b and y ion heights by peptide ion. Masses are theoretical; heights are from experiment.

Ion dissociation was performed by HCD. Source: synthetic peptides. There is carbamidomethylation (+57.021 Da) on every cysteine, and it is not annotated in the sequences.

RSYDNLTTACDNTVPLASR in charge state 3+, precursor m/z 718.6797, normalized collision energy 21
```text
175.119 -> I=2.48 "y1"
262.151 -> I=6.42 "y2"
272.166 -> I=18.40 "y5++"
321.700 -> I=2.89 "y6++"
333.188 -> I=5.45 "y3"
375.182 -> I=2.36 "b6++"
425.706 -> I=4.18 "b7++"
429.246 -> I=1.47 "y8++"
446.272 -> I=2.15 "y4"
476.230 -> I=1.88 "b8++"
511.749 -> I=2.23 "b9++"
543.325 -> I=100.00 "y5"
566.774 -> I=7.24 "y10++"
591.764 -> I=2.85 "b10++"
602.293 -> I=2.69 "y11++"
636.274 -> I=4.23 "b5"
642.393 -> I=18.09 "y6"
649.278 -> I=2.24 "b11++"
652.817 -> I=2.19 "y12++"
703.341 -> I=2.66 "y13++"
706.299 -> I=2.72 "b12++"
743.441 -> I=9.46 "y7"
749.358 -> I=10.35 "b6"
756.823 -> I=36.21 "b13++"
806.357 -> I=5.81 "b14++"
850.405 -> I=9.93 "b7"
857.484 -> I=7.33 "y8"
951.453 -> I=8.11 "b8"
972.511 -> I=8.86 "y9"
1022.490 -> I=13.23 "b9"
1132.542 -> I=9.48 "y10"
1182.521 -> I=2.33 "b10"
1203.579 -> I=2.91 "y11"
1304.626 -> I=1.73 "y12"
1512.638 -> I=1.39 "b13"
1611.707 -> I=3.79 "b14"
```

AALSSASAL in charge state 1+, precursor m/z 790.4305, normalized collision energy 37
```text
132.102 -> I=15.50 "y1"
143.081 -> I=71.63 "b2"
203.139 -> I=36.28 "y2"
256.166 -> I=100.00 "b3"
290.171 -> I=18.57 "y3"
343.198 -> I=50.68 "b4"
430.230 -> I=18.64 "b5"
588.299 -> I=8.91 "b7"
```

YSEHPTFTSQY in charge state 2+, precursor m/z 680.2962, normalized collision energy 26
```text
182.081 -> I=90.82 "y1"
251.103 -> I=8.15 "b2"
310.140 -> I=40.09 "y2"
380.145 -> I=59.86 "b3"
397.172 -> I=18.27 "y3"
431.690 -> I=4.56 "b7++"
482.214 -> I=39.40 "b8++"
490.727 -> I=1.03 "y8++"
498.219 -> I=9.96 "y4"
517.204 -> I=61.87 "b4"
525.730 -> I=24.48 "b9++"
589.759 -> I=40.58 "b10++"
614.257 -> I=3.51 "b5"
645.288 -> I=4.84 "y5"
715.305 -> I=18.13 "b6"
843.388 -> I=12.41 "y7"
862.373 -> I=66.70 "b7"
963.421 -> I=100.00 "b8"
980.447 -> I=2.97 "y8"
1050.453 -> I=65.09 "b9"
1109.490 -> I=2.81 "y9"
1178.511 -> I=68.80 "b10"
1196.522 -> I=3.91 "y10"
```

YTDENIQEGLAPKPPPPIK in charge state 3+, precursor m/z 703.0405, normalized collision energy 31
```text
147.113 -> I=37.62 "y1"
260.197 -> I=6.62 "y2"
265.118 -> I=58.30 "b2"
324.708 -> I=5.11 "y6++"
357.250 -> I=25.15 "y3"
380.145 -> I=16.80 "b3"
437.281 -> I=10.97 "y8++"
454.302 -> I=21.55 "y4"
472.800 -> I=13.84 "y9++"
509.188 -> I=9.88 "b4"
551.355 -> I=18.23 "y5"
557.853 -> I=21.73 "y11++"
622.374 -> I=20.03 "y12++"
623.231 -> I=11.40 "b5"
648.408 -> I=100.00 "y6"
686.403 -> I=71.29 "y13++"
730.357 -> I=4.23 "b13++"
736.315 -> I=9.31 "b6"
742.945 -> I=27.95 "y14++"
799.967 -> I=37.96 "y15++"
864.488 -> I=21.97 "y16++"
873.556 -> I=89.16 "y8"
922.002 -> I=73.83 "y17++"
944.593 -> I=48.24 "y9"
972.525 -> I=39.43 "y18++"
1050.438 -> I=7.91 "b9"
1057.677 -> I=8.33 "y10"
1114.698 -> I=32.81 "y11"
1163.521 -> I=8.37 "b10"
1234.559 -> I=4.85 "b11"
1243.741 -> I=19.98 "y12"
1371.799 -> I=16.19 "y13"
```

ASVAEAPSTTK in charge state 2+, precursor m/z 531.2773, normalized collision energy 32
```text
147.113 -> I=6.40 "y1"
159.076 -> I=17.36 "b2"
248.160 -> I=5.73 "y2"
258.145 -> I=18.19 "b3"
267.150 -> I=2.39 "y5++"
329.182 -> I=8.98 "b4"
349.208 -> I=6.01 "y3"
402.709 -> I=1.64 "y8++"
436.240 -> I=3.65 "y4"
452.243 -> I=2.21 "y9++"
458.225 -> I=4.14 "b5"
529.262 -> I=1.30 "b6"
533.293 -> I=72.51 "y5"
604.330 -> I=50.29 "y6"
733.373 -> I=52.39 "y7"
804.410 -> I=100.00 "y8"
903.478 -> I=12.42 "y9"
990.510 -> I=2.78 "y10"
```

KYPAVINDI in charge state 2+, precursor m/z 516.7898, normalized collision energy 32
```text
132.102 -> I=82.28 "y1"
247.129 -> I=48.12 "y2"
280.166 -> I=11.40 "b5++"
292.166 -> I=33.13 "b2"
361.172 -> I=18.42 "y3"
460.255 -> I=21.91 "b4"
559.324 -> I=100.00 "b5"
672.408 -> I=29.81 "b6"
741.414 -> I=10.63 "y7"
786.451 -> I=11.64 "b7"
901.478 -> I=67.58 "b8"
```

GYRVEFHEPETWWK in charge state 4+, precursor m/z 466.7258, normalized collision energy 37
```text
147.113 -> I=64.65 "y1"
189.100 -> I=6.12 "b3++"
260.139 -> I=26.88 "y3++"
333.192 -> I=100.00 "y2"
377.193 -> I=34.03 "b3"
445.219 -> I=86.13 "b7++"
476.262 -> I=18.62 "b4"
509.741 -> I=96.34 "b8++"
511.237 -> I=5.66 "b12+++"
519.271 -> I=50.63 "y3"
558.267 -> I=77.25 "b9++"
605.304 -> I=57.28 "b5"
620.319 -> I=32.15 "y4"
622.788 -> I=14.34 "b10++"
752.373 -> I=75.15 "b6"
846.414 -> I=8.87 "y6"
889.432 -> I=37.79 "b7"
1018.474 -> I=44.56 "b8"
```

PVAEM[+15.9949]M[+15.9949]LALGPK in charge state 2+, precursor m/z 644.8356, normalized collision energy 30
```text
147.113 -> I=46.04 "y1"
197.128 -> I=100.00 "b2"
244.166 -> I=35.25 "y2"
268.166 -> I=44.97 "b3"
301.187 -> I=48.05 "y3"
397.208 -> I=18.75 "b4"
414.271 -> I=23.24 "y4"
446.735 -> I=9.82 "y8++"
485.308 -> I=16.88 "y5"
546.775 -> I=23.39 "y10++"
596.309 -> I=13.07 "y11++"
598.392 -> I=9.53 "y6"
745.428 -> I=21.88 "y7"
892.463 -> I=13.93 "y8"
1021.506 -> I=26.66 "y9"
1092.543 -> I=73.05 "y10"
1191.611 -> I=8.36 "y11"
```

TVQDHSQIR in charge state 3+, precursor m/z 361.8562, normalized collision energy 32
```text
175.119 -> I=33.57 "y1"
201.123 -> I=8.65 "b2"
288.203 -> I=13.99 "y2"
320.680 -> I=39.55 "y5++"
329.182 -> I=2.03 "b3"
378.193 -> I=11.66 "y6++"
416.262 -> I=20.79 "y3"
442.223 -> I=3.97 "y7++"
491.757 -> I=5.16 "y8++"
503.294 -> I=100.00 "y4"
581.268 -> I=2.15 "b5"
640.353 -> I=52.54 "y5"
755.379 -> I=24.55 "y6"
883.438 -> I=3.05 "y7"
```

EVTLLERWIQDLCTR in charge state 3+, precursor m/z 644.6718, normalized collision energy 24
```text
175.119 -> I=0.58 "y1"
229.118 -> I=14.06 "b2"
275.144 -> I=0.63 "y4++"
276.167 -> I=1.28 "y2"
330.166 -> I=4.85 "b3"
332.658 -> I=0.76 "y5++"
396.687 -> I=5.70 "y6++"
436.197 -> I=6.45 "y3"
443.250 -> I=2.73 "b4"
453.229 -> I=2.14 "y7++"
514.282 -> I=2.47 "b8++"
546.269 -> I=0.63 "y8++"
549.281 -> I=7.26 "y4"
556.334 -> I=1.68 "b5"
570.824 -> I=1.51 "b9++"
624.319 -> I=14.50 "y9++"
634.854 -> I=1.87 "b10++"
664.308 -> I=17.65 "y5"
685.377 -> I=0.51 "b6"
688.841 -> I=67.82 "y10++"
692.367 -> I=1.48 "b11++"
745.383 -> I=90.82 "y11++"
792.367 -> I=34.50 "y6"
801.925 -> I=31.88 "y12++"
841.478 -> I=1.94 "b7"
852.448 -> I=100.00 "y13++"
901.983 -> I=0.94 "y14++"
905.451 -> I=3.58 "y7"
1027.557 -> I=3.78 "b8"
1091.530 -> I=1.01 "y8"
1140.641 -> I=2.18 "b9"
```

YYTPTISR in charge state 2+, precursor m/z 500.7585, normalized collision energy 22
```text
175.119 -> I=0.79 "y1"
238.645 -> I=0.26 "y4++"
262.151 -> I=2.28 "y2"
287.171 -> I=10.72 "y5++"
327.134 -> I=66.11 "b2"
337.695 -> I=29.93 "y6++"
375.235 -> I=1.26 "y3"
419.227 -> I=0.64 "y7++"
428.182 -> I=38.57 "b3"
476.283 -> I=4.18 "y4"
573.336 -> I=100.00 "y5"
674.383 -> I=96.44 "y6"
837.446 -> I=8.97 "y7"
```

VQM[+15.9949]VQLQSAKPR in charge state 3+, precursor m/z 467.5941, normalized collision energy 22
```text
175.119 -> I=0.29 "y1"
228.134 -> I=23.80 "b2"
272.172 -> I=2.50 "y2"
279.672 -> I=1.83 "y5++"
343.701 -> I=2.11 "y6++"
375.170 -> I=5.21 "b3"
400.243 -> I=4.39 "y7++"
464.272 -> I=10.10 "y8++"
471.304 -> I=1.67 "y4"
474.238 -> I=1.32 "b4"
513.806 -> I=20.70 "y9++"
558.336 -> I=6.70 "y5"
565.305 -> I=0.54 "b10++"
587.324 -> I=100.00 "y10++"
602.297 -> I=2.77 "b5"
651.353 -> I=12.00 "y11++"
686.394 -> I=2.29 "y6"
715.381 -> I=1.11 "b6"
799.478 -> I=1.58 "y7"
843.439 -> I=0.22 "b7"
927.537 -> I=0.95 "y8"
```

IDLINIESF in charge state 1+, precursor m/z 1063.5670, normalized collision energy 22
```text
166.086 -> I=0.45 "y1"
229.118 -> I=1.18 "b2"
253.118 -> I=1.02 "y2"
342.202 -> I=19.15 "b3"
382.161 -> I=7.97 "y3"
455.286 -> I=15.78 "b4"
495.245 -> I=3.27 "y4"
569.329 -> I=93.07 "b5"
609.288 -> I=34.20 "y5"
682.413 -> I=100.00 "b6"
722.372 -> I=7.30 "y6"
811.456 -> I=63.77 "b7"
835.456 -> I=5.94 "y7"
898.488 -> I=27.49 "b8"
950.483 -> I=0.59 "y8"
```

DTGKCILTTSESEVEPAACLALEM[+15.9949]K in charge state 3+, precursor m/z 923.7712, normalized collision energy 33
```text
147.113 -> I=9.05 "y1"
217.082 -> I=59.52 "b2"
294.148 -> I=43.04 "y2"
402.198 -> I=7.39 "b4"
423.191 -> I=20.09 "y3"
445.226 -> I=8.20 "b8++"
536.275 -> I=37.48 "y4"
560.280 -> I=44.73 "y10++"
562.229 -> I=21.25 "b5"
607.312 -> I=33.47 "y5"
675.313 -> I=51.37 "b6"
720.396 -> I=24.26 "y6"
788.397 -> I=49.51 "b7"
880.427 -> I=28.15 "y7"
889.445 -> I=33.47 "b8"
951.464 -> I=27.61 "y8"
990.492 -> I=23.66 "b9"
1022.501 -> I=19.93 "y9"
1077.525 -> I=9.00 "b10"
1119.554 -> I=100.00 "y10"
1206.567 -> I=7.42 "b11"
1248.596 -> I=19.08 "y11"
1248.605 -> I=19.08 "y22++"
1293.599 -> I=5.45 "b12"
1347.665 -> I=6.53 "y12"
1422.642 -> I=9.90 "b13"
```